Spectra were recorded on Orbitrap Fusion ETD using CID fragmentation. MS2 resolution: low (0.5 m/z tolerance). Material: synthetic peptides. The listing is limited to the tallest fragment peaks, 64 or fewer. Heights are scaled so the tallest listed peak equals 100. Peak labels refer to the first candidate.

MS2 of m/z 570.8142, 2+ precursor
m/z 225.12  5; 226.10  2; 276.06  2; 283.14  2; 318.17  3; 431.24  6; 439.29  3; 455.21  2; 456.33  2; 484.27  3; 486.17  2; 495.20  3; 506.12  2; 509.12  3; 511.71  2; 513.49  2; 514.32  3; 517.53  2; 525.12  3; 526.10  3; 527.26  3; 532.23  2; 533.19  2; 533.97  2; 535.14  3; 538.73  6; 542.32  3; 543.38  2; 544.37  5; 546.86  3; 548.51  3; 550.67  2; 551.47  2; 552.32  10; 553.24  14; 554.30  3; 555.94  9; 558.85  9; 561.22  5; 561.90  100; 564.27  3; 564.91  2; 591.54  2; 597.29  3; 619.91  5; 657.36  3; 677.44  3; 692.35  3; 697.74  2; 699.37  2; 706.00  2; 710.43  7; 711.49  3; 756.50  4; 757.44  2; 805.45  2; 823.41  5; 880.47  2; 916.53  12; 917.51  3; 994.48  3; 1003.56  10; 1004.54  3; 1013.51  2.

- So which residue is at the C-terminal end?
  K, lysine.

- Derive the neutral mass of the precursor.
  (m/z − 1.00728) × 2 = 1139.614 Da.

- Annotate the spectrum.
  225.12 -> b2 | 318.17 -> y3 | 431.24 -> y4 | 484.27 -> b4 | 544.37 -> y5 | 561.90 -> precursor-H2O²⁺ | 597.29 -> b5 | 657.36 -> y6 | 692.35 -> b6-H2O | 710.43 -> b6 | 711.49 -> b6 M+1 | 756.50 -> y7 | 757.44 -> y7 M+1 | 805.45 -> b7-H2O | 823.41 -> b7 | 880.47 -> b8 | 916.53 -> y8 | 917.51 -> y8 M+1 | 994.48 -> b9 | 1003.56 -> y9 | 1004.54 -> y9 M+1

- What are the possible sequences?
  #1 HSC[Carbamidomethyl]VLILGNK, very strong

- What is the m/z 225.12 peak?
  m/z 225.12: b2, the first 2 residues (HS), charge 1+.

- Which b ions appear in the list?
  b2, b4, b5, b6, b7, b8 and b9.

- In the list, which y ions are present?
  y3, y4, y5, y6, y7, y8 and y9.